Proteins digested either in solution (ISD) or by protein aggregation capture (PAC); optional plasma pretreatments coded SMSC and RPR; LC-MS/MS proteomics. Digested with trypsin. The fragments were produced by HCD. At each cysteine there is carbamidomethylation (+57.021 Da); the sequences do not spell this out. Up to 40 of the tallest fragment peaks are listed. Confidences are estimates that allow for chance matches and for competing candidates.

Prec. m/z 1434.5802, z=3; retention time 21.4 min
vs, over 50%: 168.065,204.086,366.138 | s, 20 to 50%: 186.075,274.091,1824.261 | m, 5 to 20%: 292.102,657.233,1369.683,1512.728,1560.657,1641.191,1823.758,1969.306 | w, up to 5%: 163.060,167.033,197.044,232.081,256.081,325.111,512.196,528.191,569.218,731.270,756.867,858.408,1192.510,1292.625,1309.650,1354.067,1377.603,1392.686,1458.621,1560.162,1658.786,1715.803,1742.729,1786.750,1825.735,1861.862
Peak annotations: -
Peptide: not identified
Measured neutral mass: 4300.719 Da